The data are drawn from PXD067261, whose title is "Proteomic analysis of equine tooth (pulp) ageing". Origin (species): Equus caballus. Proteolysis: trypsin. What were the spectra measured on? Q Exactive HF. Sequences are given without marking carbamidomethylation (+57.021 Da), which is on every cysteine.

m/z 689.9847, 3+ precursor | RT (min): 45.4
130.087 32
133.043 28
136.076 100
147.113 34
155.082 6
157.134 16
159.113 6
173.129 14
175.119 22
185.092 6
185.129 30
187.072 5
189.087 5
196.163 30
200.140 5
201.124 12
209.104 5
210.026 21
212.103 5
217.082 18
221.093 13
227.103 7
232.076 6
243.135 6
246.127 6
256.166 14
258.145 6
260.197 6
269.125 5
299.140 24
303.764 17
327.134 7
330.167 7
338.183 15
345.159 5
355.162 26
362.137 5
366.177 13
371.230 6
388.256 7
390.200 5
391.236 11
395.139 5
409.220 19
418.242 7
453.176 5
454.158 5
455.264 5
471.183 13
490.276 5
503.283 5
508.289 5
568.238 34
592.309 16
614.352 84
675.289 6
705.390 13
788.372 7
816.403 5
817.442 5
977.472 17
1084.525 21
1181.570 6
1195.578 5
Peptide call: YYSELCAPPGNSDPEQLK
Assignment confidence: 0.90
Molecular formula: C90H134N22O32S
Calculated mass: 2066.9255 Da
Mass error: +3.3 ppm
Intensity explained: 51%
Bonds covered: 8 of 17
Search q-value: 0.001
Neutral mass: 2066.932 Da
Residues the ladder does not order: S3-A7, P9-N11, S12-D13, P14-E15
Assigned peaks:
130.087 32 y1-NH3
133.043 28 immonium C(cam)
136.076 100 immonium Y
147.113 34 y1
155.082 6 n/a
157.134 16 n/a
159.113 6 n/a
173.129 14 n/a
175.119 22 n/a
185.092 6 n/a
185.129 30 n/a
187.072 5 n/a
189.087 5 n/a
196.163 30 n/a
200.140 5 n/a
201.124 12 n/a
209.104 5 n/a
210.026 21 n/a
212.103 5 n/a
217.082 18 n/a
221.093 13 n/a
227.103 7 n/a
232.076 6 n/a
243.135 6 n/a
246.127 6 n/a
256.166 14 n/a
258.145 6 n/a
260.197 6 y2
269.125 5 internal PGN
299.140 24 a2
303.764 17 n/a
327.134 7 b2
330.167 7 internal SEL
338.183 15 n/a
345.159 5 internal LCA
355.162 26 internal PEQ
362.137 5 n/a
366.177 13 internal PPGN
371.230 6 y3-NH3
388.256 7 y3
390.200 5 n/a
391.236 11 n/a
395.139 5 n/a
409.220 19 n/a
418.242 7 n/a
453.176 5 n/a
454.158 5 n/a
455.264 5 n/a
471.183 13 internal PGNSD
490.276 5 n/a
503.283 5 n/a
508.289 5 n/a
568.238 34 internal PPGNSD
592.309 16 n/a
614.352 84 y5
675.289 6 n/a
705.390 13 n/a
788.372 7 n/a
816.403 5 y7
817.442 5 n/a
977.472 17 n/a
1084.525 21 y10
1181.570 6 y11
1195.578 5 n/a